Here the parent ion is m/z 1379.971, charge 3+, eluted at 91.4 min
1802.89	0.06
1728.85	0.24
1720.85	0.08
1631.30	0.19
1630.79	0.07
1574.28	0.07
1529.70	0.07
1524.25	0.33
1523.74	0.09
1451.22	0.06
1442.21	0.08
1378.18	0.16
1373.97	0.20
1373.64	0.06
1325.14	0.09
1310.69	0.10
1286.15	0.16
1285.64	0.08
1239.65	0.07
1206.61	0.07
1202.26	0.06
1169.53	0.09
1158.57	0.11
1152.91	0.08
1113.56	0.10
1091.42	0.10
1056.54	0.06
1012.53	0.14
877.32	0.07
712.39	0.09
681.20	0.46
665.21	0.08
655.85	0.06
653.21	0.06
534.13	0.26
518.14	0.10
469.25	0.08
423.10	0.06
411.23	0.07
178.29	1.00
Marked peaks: 469.25 is y(4), 1012.53 is y(9), 1239.65 is y(11), 1310.69 is y(12), 655.85 is y(12)++, 712.39 is y(13)++, 1056.54 is y(19)++, 1113.56 is y(20)++, 1206.61 is y(22)++, 1285.64 is y(24)++, 1378.18 is y(27)++, 1442.21 is y(28)++, 1523.74 is y(29)++, 1630.79 is y(31)++, 1728.85 is y(33)++, 518.14 is b(4)-NH3, 665.21 is b(5)-NH3, 1373.97 is parent-H2O+++, 411.23 is internal-PVDV, 1286.15 is y(24)++ iso1, 1631.30 is y(31)++ iso1
First choice: C[Carbamidomethyl]MDQFPVDVYQGGAGTSVNMNTNEVLANIGLELMGHQK (very likely, 90%)
PTMs: carbamidomethylation on C1; Molecular formula: C175H277N49O59S4; Calculated mass: 4136.9064 Da; Matched intensity: 42%; Bonds covered: 14 of 37; Species: Escherichia coli; Precursor neutral mass: 4136.891 Da; Order not shown by the fragments: C1-F5, P6-V7, D8-V9, G12-A14, G15-T16, S17-V18, M20-V25, N28-I29, G30-M34, G35-K38

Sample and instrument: Organism of origin: Escherichia coli. Sample conditions: fraction: peptide SEC fraction 5. Peptides were generated by digestion with trypsin. Fragmentation: HCD; instrument: Orbitrap Fusion Lumos.